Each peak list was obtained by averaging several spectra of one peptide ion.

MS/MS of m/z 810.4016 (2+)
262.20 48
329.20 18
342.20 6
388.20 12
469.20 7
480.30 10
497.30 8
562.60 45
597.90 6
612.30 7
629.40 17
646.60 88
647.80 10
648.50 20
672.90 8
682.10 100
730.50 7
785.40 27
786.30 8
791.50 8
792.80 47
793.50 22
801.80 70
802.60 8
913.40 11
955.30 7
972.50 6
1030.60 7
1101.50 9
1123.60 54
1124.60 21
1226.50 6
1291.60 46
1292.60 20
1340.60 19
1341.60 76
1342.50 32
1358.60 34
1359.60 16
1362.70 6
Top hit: C[Carbamidomethyl]PAPAPLQHGTIDSR
How sure: 99%
Chemical formula: C68H110N22O22S
Calculated mass: 1618.7886 Da
Cleavages seen: 9 of 14
Explained peaks: 262.20 = y2, 329.20 = b3, 469.20 = a5, 480.30 = b5-NH3, 497.30 = b5, 562.60 = y10 2+, 597.90 = y11 2+, 646.60 = y12 2+, 648.50 = y6, 672.90 = y13-H2O 2+, 682.10 = y13 2+, 730.50 = y14 2+, 785.40 = y7, 786.30 = y7 iso1, 801.80 = p-H2O 2+, 913.40 = y8, 955.30 = b9-NH3, 972.50 = b9, 1123.60 = y10, 1124.60 = y10 iso1, 1226.50 = b12-NH3, 1291.60 = y12, 1292.60 = y12 iso1, 1340.60 = b13-H2O, 1341.60 = b13-NH3, 1342.50 = b13-NH3 iso1, 1358.60 = b13, 1359.60 = b13 iso1, 1362.70 = y13

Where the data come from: The sample was prepared from Gallus gallus. The fragments were produced by CID. Expect fragment mass errors of up to 0.5 m/z.